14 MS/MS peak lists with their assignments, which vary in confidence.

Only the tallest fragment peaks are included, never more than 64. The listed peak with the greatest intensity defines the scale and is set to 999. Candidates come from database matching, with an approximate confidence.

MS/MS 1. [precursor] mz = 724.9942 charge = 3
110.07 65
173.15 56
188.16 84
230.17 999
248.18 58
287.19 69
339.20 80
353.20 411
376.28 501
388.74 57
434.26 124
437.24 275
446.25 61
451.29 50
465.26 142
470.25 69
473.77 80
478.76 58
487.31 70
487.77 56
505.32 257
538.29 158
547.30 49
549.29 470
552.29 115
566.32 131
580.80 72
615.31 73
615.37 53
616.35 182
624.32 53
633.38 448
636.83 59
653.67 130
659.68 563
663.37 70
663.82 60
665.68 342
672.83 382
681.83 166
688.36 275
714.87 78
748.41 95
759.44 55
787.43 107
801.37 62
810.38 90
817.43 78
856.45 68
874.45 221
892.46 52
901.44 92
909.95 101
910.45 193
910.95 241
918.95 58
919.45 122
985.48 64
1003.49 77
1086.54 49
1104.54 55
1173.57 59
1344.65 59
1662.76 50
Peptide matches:
  (tmt)-GFDRVS(ph)TEGS(ph)DQEK(tmt) (fairly confident)
Bonds covered: 8 of 13
Order not fixed by the main ion series: V5-S10
Peaks accounted for:
intact tag: 230.17
b1: 287.19
b4++: 353.20
y1: 376.28
b2: 434.26
b6-H3PO4++: 437.24
y2-H2O: 487.31
b7-H3PO4++: 487.77
y2: 505.32
b3: 549.29
b8-H3PO4++: 552.29
b9-H3PO4++: 580.80
y3-H2O: 615.37
y3-NH3: 616.35
y3: 633.38
b4-NH3: 688.36
y4: 748.41
b5-NH3: 787.43
y5-H3PO4: 817.43
y6-H3PO4: 874.45
y7-H3PO4: 1003.49
y8-H3PO4: 1104.54

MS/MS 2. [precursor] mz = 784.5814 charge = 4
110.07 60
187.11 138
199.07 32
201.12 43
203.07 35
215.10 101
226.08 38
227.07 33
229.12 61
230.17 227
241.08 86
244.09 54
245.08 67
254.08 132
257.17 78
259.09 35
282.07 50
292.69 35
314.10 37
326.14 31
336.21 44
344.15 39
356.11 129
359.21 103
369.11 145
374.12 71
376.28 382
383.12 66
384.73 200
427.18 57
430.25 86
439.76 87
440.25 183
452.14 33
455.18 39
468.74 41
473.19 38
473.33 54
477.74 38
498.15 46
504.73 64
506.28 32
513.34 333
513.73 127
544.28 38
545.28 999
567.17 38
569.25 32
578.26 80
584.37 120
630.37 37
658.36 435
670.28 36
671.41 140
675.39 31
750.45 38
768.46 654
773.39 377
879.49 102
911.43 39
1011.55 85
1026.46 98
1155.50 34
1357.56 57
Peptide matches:
  (tmt)-EADIDSS(ph)DES(ph)DVEEDVDQPSAHK(tmt) (tentative)
  (tmt)-EADIDS(ph)S(ph)DESDVEEDVDQPSAHK(tmt) (doubtful)
  (tmt)-EADIDS(ph)SDES(ph)DVEEDVDQPSAHK(tmt) (doubtful)
Same sequence; the site is what is uncertain.
Peaks accounted for under the best match:
Imm-H: 110.07
DV-CO internal: 187.11
DI-CO internal: 201.12
DS internal: 203.07
DV internal: 215.10
DE-H2O internal: 227.07
DI internal: 229.12
intact tag: 230.17
EE-H2O internal: 241.08
DQ internal: 244.09
DE internal: 245.08
y2++: 257.17
EE internal: 259.09
y3++: 292.69
y4++: 336.21
DID internal: 344.15
EED-H2O internal: 356.11
b1: 359.21
EED internal: 374.12
y1: 376.28
y5++: 384.73
b2: 430.25
y6-H2O++: 439.76
y6-NH3++: 440.25
DVEE internal: 473.19
y7++: 506.28
y2: 513.34
b3: 545.28
y3: 584.37
a4: 630.37
b4: 658.36
y4: 671.41
y5-H2O: 750.45
y5: 768.46
b5: 773.39
y6-NH3: 879.49
y7: 1011.55

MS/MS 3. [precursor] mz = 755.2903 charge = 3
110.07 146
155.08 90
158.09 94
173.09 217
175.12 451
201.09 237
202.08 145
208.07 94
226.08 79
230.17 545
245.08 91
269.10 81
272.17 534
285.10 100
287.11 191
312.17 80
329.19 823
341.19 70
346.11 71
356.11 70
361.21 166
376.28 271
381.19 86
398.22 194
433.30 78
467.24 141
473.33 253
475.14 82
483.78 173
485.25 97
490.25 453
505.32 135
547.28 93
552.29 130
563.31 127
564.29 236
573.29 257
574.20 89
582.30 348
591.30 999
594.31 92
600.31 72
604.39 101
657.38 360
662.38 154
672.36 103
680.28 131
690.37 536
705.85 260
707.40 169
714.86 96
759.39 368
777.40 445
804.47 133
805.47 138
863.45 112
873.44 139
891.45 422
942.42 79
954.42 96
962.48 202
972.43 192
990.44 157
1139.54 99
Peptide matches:
  (tmt)-METVSNASS(ph)SS(ph)NPSS(ph)PGR (doubtful)
  (tmt)-METVSNASS(ph)S(ph)SNPSS(ph)PGR (doubtful)
  (tmt)-METVSNAS(ph)SS(ph)SNPSS(ph)PGR (doubtful)
  (tmt)-METVSNASSS(ph)S(ph)NPSS(ph)PGR (doubtful)
Same sequence; the site is what is uncertain.
Peaks accounted for under the best match:
PG internal: 155.08
y1-NH3: 158.09
y1: 175.12
SN internal: 202.08
intact tag: 230.17
y3-NH3: 312.17
y3: 329.19
b1: 361.21
y4-H3PO4: 398.22
y5-H3PO4: 485.25
b2: 490.25
a3: 563.31
b3-H2O: 573.29
y6-H3PO4: 582.30
b3: 591.30
a4: 662.38
b4-H2O: 672.36
y6: 680.28
b4: 690.37
b5-H2O: 759.39
b5: 777.40
a6: 863.45
b6-H2O: 873.44
b6: 891.45
b7: 962.48

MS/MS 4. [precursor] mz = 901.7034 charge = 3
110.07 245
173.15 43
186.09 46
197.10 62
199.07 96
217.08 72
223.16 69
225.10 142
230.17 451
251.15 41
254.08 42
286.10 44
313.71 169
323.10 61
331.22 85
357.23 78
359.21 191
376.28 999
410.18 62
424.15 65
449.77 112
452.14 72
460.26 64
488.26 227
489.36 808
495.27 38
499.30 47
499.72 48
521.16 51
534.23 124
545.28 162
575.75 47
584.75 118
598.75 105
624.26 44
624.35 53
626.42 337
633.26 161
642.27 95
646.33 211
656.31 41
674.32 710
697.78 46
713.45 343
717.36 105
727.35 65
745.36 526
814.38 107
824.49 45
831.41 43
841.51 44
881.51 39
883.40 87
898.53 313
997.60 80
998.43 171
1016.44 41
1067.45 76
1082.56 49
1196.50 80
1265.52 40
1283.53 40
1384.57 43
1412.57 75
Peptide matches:
  (tmt)-EEGEASS(ph)DS(ph)ES(ph)EVGQSHIK(tmt) (tentative)
  (tmt)-EEGEAS(ph)SDS(ph)ES(ph)EVGQSHIK(tmt) (doubtful)
  (tmt)-EEGEAS(ph)S(ph)DS(ph)ESEVGQSHIK(tmt) (doubtful)
Same sequence; the site is what is uncertain.
Peaks accounted for under the best match:
Imm-H: 110.07
GQ internal: 186.09
SH-CO internal: 197.10
HI-CO internal: 223.16
SH internal: 225.10
intact tag: 230.17
HI internal: 251.15
y3++: 313.71
a1: 331.22
y4++: 357.23
b1: 359.21
y1: 376.28
GQSH internal: 410.18
y6++: 449.77
a2: 460.26
b2: 488.26
y2: 489.36
y7++: 499.30
b3: 545.28
y3: 626.42
a4: 646.33
b4-H2O: 656.31
b4: 674.32
y4: 713.45
a5: 717.36
b5-H2O: 727.35
b5: 745.36
b6-H2O: 814.38
y5-NH3: 824.49
y5: 841.51
y6-NH3: 881.51
y6: 898.53
y7: 997.60
b8-H3PO4: 1016.44

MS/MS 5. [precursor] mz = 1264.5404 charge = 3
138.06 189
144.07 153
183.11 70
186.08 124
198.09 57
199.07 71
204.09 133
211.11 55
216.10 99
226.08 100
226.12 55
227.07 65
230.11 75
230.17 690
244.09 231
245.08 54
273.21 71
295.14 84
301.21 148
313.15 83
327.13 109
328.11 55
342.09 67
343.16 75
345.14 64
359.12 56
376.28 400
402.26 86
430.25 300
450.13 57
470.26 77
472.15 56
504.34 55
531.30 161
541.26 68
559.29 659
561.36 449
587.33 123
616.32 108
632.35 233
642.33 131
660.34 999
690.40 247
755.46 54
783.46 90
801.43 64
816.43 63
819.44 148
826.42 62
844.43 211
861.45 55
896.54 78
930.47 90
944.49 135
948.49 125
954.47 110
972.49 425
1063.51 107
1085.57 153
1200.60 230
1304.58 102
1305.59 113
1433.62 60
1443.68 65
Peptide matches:
  (tmt)-AEETPSQLDQDTQVQDMDEGS(ph)DDEEEGQK(tmt) (fairly confident)
  (tmt)-AEETPSQLDQDT(ph)QVQDMDEGSDDEEEGQK(tmt) (doubtful)
Same sequence; the site is what is uncertain.
Bonds covered: 16 of 28
Order not fixed by the main ion series: P5-S6, Q10-D11, T12-D22
Peaks accounted for under the best match:
SQ-H2O internal: 198.09
SQ internal: 216.10
DE-H2O internal: 227.07
TQ internal: 230.11
intact tag: 230.17
DQ internal: 244.09
DE internal: 245.08
a1: 273.21
PSQ-H2O internal: 295.14
b1: 301.21
PSQ internal: 313.15
QDT-H2O internal: 327.13
VQD internal: 343.16
QDT internal: 345.14
DQD internal: 359.12
y1: 376.28
a2: 402.26
b2: 430.25
y2: 504.34
a3: 531.30
PSQLD internal: 541.26
b3: 559.29
y3: 561.36
a4: 632.35
b4-H2O: 642.33
b4: 660.34
y4: 690.40
y5-H2O: 801.43
a6: 816.43
y5: 819.44
b6-H2O: 826.42
b6: 844.43
y6-H2O: 930.47
a7: 944.49
y6: 948.49
b7-H2O: 954.47
b7: 972.49
y7: 1063.51
b8: 1085.57
b9: 1200.60
y10-H3PO4: 1304.58
y10-H3PO4 13C: 1305.59
y11-H3PO4: 1433.62
b11: 1443.68

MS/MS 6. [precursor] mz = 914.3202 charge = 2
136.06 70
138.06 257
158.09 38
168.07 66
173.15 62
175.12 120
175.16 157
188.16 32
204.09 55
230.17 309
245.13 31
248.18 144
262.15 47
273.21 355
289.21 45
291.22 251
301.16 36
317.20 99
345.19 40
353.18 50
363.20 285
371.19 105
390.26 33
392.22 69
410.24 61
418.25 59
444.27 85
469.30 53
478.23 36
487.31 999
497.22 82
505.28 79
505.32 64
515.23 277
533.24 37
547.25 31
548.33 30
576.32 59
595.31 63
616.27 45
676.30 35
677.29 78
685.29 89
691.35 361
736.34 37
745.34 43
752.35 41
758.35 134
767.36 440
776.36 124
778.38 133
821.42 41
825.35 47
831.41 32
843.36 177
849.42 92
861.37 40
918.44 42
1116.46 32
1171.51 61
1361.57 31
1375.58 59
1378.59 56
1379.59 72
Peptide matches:
  (tmt)-STSADSAS(ph)S(ph)S(ph)DTSR (fairly confident)
Bonds covered: 11 of 13
Order not fixed by the main ion series: none
Peaks accounted for:
y1-NH3: 158.09
y1: 175.12
intact tag: 230.17
y2-NH3: 245.13
y2: 262.15
a1: 289.21
b1: 317.20
y3-H2O: 345.19
y3: 363.20
a2: 390.26
b2: 418.25
y4: 478.23
b3: 505.28
y5-H3PO4: 547.25
a4: 548.33
b4: 576.32
b5: 691.35
b6: 778.38
a7: 821.42
b7-H2O: 831.41
b7: 849.42
b8-H3PO4: 918.44

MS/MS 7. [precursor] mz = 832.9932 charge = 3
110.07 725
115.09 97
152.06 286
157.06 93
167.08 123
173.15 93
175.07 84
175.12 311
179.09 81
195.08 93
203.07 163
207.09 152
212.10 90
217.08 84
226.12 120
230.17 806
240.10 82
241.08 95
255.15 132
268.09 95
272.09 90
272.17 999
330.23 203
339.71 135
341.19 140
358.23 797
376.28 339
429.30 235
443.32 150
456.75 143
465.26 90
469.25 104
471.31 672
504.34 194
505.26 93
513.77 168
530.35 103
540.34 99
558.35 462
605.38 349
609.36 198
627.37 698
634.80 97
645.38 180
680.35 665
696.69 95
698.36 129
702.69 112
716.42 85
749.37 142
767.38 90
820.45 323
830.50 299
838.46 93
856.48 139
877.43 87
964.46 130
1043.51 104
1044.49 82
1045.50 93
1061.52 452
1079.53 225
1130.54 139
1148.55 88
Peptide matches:
  (tmt)-QLSSPNHS(ph)PS(ph)QS(ph)PNQS(ph)PR (fairly confident)
  (tmt)-QLSS(ph)PNHS(ph)PS(ph)QSPNQS(ph)PR (doubtful)
Same sequence; the site is what is uncertain.
Bonds covered: 7 of 17
Order not fixed by the main ion series: P5-N6, H7-S16
Peaks accounted for under the best match:
Imm-H: 110.07
SS-H2O internal: 157.06
SS internal: 175.07
y1: 175.12
PN internal: 212.10
intact tag: 230.17
y2-NH3: 255.15
y2: 272.17
a1: 330.23
y3-H3PO4: 341.19
b1: 358.23
a2: 443.32
y4-H3PO4: 469.25
b2: 471.31
a3: 530.35
b3-H2O: 540.34
b3: 558.35
b4-H2O: 627.37
b4: 645.38
y6-H3PO4: 680.35
b6-H2O: 838.46
b6: 856.48

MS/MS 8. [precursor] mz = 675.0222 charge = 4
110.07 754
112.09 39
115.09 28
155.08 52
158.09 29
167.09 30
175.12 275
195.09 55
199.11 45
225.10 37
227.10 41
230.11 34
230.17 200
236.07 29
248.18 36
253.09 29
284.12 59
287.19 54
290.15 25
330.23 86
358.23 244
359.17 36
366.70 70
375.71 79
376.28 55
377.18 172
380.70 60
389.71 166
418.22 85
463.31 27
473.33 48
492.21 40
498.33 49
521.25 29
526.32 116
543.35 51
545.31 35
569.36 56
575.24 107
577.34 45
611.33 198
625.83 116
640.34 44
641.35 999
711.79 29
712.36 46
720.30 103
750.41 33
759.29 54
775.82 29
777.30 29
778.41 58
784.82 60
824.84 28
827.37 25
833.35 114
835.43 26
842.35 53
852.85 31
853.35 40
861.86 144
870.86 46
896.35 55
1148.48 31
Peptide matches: not identified

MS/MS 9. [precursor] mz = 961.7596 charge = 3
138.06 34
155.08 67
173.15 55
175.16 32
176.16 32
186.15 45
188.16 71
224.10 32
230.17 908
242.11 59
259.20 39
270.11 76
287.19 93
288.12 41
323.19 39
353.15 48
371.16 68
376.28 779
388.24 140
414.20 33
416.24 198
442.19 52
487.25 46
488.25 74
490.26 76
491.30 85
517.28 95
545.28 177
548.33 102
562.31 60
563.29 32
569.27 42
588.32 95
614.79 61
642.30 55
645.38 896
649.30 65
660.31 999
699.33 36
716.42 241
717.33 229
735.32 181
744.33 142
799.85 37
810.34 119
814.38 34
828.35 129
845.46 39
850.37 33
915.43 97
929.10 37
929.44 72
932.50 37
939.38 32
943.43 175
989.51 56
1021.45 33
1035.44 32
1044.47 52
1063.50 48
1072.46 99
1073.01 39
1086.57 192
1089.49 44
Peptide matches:
  (tmt)-GEEDGPEERS(ph)GDETPGSEAPGDK(tmt) (leaning)
  (tmt)-GEEDGPEERSGDET(ph)PGSEAPGDK(tmt) (doubtful)
Same sequence; the site is what is uncertain.
Peaks accounted for under the best match:
GP internal: 155.08
PGS-H2O internal: 224.10
intact tag: 230.17
PGS internal: 242.11
a1: 259.20
DGP internal: 270.11
b1: 287.19
SEA internal: 288.12
y4++: 323.19
PGSE internal: 371.16
y1: 376.28
a2: 388.24
b2: 416.24
PGSEA internal: 442.19
y2: 491.30
a3: 517.28
b3: 545.28
y3: 548.33
b9++: 614.79
b4-H2O: 642.30
y4: 645.38
b10-H3PO4++: 649.30
b4: 660.31
y5: 716.42
b5: 717.33
b12-H3PO4++: 735.32
b13-H3PO4++: 799.85
b6: 814.38
y14++: 828.35
y6: 845.46
b14-H3PO4++: 850.37
a7: 915.43
precursor-H3PO4+++: 929.10
precursor-H3PO4+++ 13C: 929.44
y7: 932.50
b7: 943.43
y8: 989.51
y17++: 1035.44
a8: 1044.47
y19-H3PO4++: 1063.50
b8: 1072.46
y9: 1086.57

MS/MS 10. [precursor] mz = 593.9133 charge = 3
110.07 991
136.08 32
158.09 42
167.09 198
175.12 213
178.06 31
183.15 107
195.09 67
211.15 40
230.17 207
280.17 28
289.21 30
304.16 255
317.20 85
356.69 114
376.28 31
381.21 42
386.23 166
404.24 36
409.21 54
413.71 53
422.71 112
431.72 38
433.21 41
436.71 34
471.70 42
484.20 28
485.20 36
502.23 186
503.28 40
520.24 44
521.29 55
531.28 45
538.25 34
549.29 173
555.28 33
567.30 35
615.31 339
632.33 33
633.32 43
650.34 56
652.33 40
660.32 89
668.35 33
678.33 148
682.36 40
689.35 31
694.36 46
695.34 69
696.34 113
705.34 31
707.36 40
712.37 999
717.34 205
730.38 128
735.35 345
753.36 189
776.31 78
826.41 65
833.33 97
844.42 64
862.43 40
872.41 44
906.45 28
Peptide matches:
  (tmt)-SS(ph)YEGHPLS(ph)EER (fairly confident)
  (tmt)-S(ph)SYEGHPLS(ph)EER (doubtful)
Same sequence; the site is what is uncertain.
Bonds covered: 7 of 11
Order not fixed by the main ion series: Y3-E4, H6-S9
Peaks accounted for under the best match:
Imm-H: 110.07
Imm-Y: 136.08
y1-NH3: 158.09
GH-CO internal: 167.09
y1: 175.12
PL-CO internal: 183.15
GH internal: 195.09
PL internal: 211.15
intact tag: 230.17
a1: 289.21
y2: 304.16
b1: 317.20
y6-H3PO4++: 356.69
b2-H3PO4: 386.23
y3: 433.21
b6-H3PO4++: 436.71
b2: 484.20
y4-H3PO4: 502.23
b3-H3PO4: 549.29
y5-H3PO4: 615.31
b4-H3PO4: 678.33
y6-H3PO4: 712.37
b5-H3PO4: 735.35
b4: 776.31
b5: 833.33
b6-H3PO4: 872.41
y8-H3PO4: 906.45

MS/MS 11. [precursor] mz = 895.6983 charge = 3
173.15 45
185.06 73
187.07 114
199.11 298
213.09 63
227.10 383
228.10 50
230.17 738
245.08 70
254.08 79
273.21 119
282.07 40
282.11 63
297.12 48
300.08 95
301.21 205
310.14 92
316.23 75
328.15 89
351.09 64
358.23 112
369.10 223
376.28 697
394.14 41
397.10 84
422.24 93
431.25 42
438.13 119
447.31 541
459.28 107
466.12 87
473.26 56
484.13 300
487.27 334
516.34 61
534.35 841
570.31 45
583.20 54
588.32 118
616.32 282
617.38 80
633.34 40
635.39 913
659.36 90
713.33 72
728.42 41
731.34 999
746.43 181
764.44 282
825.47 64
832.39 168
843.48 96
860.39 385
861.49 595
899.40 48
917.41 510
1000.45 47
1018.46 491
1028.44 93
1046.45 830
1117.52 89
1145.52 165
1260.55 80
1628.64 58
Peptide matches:
  (tmt)-AGEEDEGEVDS(ph)DS(ph)DPETSAK(tmt) (confident)
Bonds covered: 16 of 19
Order not fixed by the main ion series: S11-D14
Peaks accounted for:
GE internal: 187.07
PE-CO internal: 199.11
DP internal: 213.09
PE internal: 227.10
intact tag: 230.17
ED internal: 245.08
a1: 273.21
b1: 301.21
PET-H2O internal: 310.14
PET internal: 328.15
b2: 358.23
y1: 376.28
y6-H2O++: 422.24
y6++: 431.25
y2: 447.31
a3: 459.28
b3: 487.27
y3-H2O: 516.34
y3: 534.35
a4: 588.32
b4: 616.32
y4-H2O: 617.38
y4: 635.39
b5-H2O: 713.33
b5: 731.34
y5-H2O: 746.43
y5: 764.44
a6: 832.39
y6-H2O: 843.48
b6: 860.39
y6: 861.49
b7-H2O: 899.40
b7: 917.41
a8: 1018.46
b8-H2O: 1028.44
b8: 1046.45
a9: 1117.52
b9: 1145.52
b10: 1260.55

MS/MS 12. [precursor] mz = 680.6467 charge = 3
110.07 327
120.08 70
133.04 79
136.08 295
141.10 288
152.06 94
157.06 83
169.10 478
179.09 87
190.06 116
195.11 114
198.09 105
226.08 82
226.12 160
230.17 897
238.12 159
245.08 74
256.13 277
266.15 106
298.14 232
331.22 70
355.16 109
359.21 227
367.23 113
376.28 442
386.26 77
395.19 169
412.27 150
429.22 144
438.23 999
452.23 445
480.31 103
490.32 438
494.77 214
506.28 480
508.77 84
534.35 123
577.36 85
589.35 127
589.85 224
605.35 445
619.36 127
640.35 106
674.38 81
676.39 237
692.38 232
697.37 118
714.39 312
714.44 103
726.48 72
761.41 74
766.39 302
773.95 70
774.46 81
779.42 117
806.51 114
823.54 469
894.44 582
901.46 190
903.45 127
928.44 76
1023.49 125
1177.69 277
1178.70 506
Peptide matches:
  (tmt)-EFVSSDESSS(ph)GENK(tmt) (tentative)
  (tmt)-EFVSSDESS(ph)SGENK(tmt) (doubtful)
  (tmt)-EFVSSDES(ph)SSGENK(tmt) (doubtful)
Same sequence; the site is what is uncertain.
Peaks accounted for under the best match:
Imm-F: 120.08
intact tag: 230.17
a1: 331.22
b1: 359.21
y1: 376.28
y2: 490.32
b2: 506.28
a3: 577.36
b3: 605.35
y3: 619.36
b4-H2O: 674.38
y4: 676.39
b4: 692.38
b5-H2O: 761.41
b5: 779.42
b6: 894.44
b7: 1023.49

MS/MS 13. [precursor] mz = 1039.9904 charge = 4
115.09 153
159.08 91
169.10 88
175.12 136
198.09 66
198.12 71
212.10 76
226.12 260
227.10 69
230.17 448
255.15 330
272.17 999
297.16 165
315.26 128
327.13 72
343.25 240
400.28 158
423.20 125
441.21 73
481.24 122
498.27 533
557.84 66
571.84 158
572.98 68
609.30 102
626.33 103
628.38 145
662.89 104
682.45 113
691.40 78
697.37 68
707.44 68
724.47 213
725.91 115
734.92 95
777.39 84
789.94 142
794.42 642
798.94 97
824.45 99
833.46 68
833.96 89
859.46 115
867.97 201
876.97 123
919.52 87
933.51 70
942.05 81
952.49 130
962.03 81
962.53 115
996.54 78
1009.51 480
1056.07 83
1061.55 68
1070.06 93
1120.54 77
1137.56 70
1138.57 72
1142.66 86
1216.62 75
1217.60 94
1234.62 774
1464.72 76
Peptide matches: unidentified

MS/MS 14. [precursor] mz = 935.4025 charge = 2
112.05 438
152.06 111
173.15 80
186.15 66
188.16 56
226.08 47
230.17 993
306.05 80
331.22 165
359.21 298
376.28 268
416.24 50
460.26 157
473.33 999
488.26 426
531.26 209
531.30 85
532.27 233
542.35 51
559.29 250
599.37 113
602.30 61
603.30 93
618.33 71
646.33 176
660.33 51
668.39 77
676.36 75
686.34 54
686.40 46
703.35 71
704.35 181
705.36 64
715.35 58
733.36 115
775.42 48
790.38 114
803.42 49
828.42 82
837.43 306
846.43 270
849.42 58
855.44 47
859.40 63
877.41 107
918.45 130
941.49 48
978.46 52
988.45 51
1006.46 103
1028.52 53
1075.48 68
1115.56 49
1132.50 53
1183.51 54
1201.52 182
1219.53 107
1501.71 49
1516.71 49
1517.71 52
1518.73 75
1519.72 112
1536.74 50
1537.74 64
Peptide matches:
  (tmt)-EEASSGSES(ph)GS(ph)PK(tmt) (leaning)
  (tmt)-EEASSGS(ph)ESGS(ph)PK(tmt) (doubtful)
Same sequence; the site is what is uncertain.
Peaks accounted for under the best match:
intact tag: 230.17
a1: 331.22
b1: 359.21
y1: 376.28
a2: 460.26
y2: 473.33
b2: 488.26
a3: 531.30
y3-H3PO4: 542.35
b3: 559.29
y4-H3PO4: 599.37
a4: 618.33
b4: 646.33
a5: 705.36
b5-H2O: 715.35
b5: 733.36
b6: 790.38
a7: 849.42
b7-H2O: 859.40
b7: 877.41
a8: 978.46
b8-H2O: 988.45
b8: 1006.46
b9-H3PO4: 1075.48
b10-H3PO4: 1132.50

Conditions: Sample from Mus musculus. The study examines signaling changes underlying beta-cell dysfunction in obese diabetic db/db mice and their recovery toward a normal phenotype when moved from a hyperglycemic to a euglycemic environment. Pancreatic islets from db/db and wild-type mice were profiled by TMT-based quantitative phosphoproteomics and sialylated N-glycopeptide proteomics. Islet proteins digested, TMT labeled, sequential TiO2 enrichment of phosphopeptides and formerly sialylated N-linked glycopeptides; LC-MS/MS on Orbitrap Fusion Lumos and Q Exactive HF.